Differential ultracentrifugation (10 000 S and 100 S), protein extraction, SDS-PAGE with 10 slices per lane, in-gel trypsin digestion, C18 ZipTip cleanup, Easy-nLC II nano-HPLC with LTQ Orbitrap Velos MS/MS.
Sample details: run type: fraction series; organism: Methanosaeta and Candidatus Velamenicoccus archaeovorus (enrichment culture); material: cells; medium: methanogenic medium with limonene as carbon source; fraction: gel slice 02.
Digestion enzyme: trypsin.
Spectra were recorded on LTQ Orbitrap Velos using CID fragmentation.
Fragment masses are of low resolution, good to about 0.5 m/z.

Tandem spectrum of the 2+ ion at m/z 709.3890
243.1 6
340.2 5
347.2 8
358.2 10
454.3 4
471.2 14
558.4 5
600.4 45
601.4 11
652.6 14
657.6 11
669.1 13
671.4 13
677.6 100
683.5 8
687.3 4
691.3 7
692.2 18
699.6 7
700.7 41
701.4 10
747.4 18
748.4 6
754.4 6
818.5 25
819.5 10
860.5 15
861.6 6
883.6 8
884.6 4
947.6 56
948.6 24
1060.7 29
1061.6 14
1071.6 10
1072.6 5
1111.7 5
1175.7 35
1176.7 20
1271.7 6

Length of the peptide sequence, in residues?
Length: 13 residues.

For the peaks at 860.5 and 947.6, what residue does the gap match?
The gap is 87.1, which matches serine (S), residue mass 87.0.

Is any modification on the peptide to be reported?
Yes. What should be reported: oxidation on M7.

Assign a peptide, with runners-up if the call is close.
NKDISLM[Oxidation]PGVSIK (0.99)

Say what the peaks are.
347.2 -> y3, 600.4 -> y6, 747.4 -> y7, 860.5 -> y8, 947.6 -> y9, 1060.7 -> y10, 1175.7 -> y11, 652.6 -> y12^2+, 243.1 -> b2, 358.2 -> b3, 471.2 -> b4, 558.4 -> b5, 671.4 -> b6, 818.5 -> b7, 1071.6 -> b10, 1271.7 -> b12, 340.2 -> b3-18, 454.3 -> b4-17, 700.7 -> precursor-18^2+, 601.4 -> y6 isotope, 748.4 -> y7 isotope, 819.5 -> b7 isotope, 861.6 -> y8 isotope, 948.6 -> y9 isotope, 1061.6 -> y10 isotope, 1072.6 -> b10 isotope, 1176.7 -> y11 isotope

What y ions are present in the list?
y3, y6, y7, y8, y9, y10, y11 and y12.